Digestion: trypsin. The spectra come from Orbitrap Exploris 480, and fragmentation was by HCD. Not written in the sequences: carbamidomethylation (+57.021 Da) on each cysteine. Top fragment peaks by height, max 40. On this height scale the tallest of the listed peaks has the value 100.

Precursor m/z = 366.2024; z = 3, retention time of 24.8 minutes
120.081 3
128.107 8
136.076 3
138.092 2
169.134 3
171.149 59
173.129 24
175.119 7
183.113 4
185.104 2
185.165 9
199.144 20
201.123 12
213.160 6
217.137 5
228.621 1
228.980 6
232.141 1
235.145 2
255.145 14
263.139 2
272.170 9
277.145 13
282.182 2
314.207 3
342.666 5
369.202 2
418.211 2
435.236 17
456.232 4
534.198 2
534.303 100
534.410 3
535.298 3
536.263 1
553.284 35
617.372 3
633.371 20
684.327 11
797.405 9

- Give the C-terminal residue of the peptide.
  That is arginine (R).

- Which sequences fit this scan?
  1. VTVIMPSHGR - 99%

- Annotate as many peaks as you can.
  {"a2": 173.129, "y1": 175.119, "b2-H2O": 183.113, "y3 2+": 185.104, "b2": 201.123, "y4 2+": 228.621, "y2": 232.141, "y5 2+": 277.145, "b3-H2O": 282.182, "int. TVI": 314.207, "y6 2+": 342.666, "y3": 369.202, "y4": 456.232, "y5-NH3": 536.263, "y5": 553.284, "y6": 684.327, "y7": 797.405}

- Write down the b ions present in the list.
  b2.

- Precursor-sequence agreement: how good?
  The theoretical value, m/z 366.2026, yields a relative error of -0.5 ppm.

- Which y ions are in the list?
  y1, y2, y3, y4, y5, y6 and y7.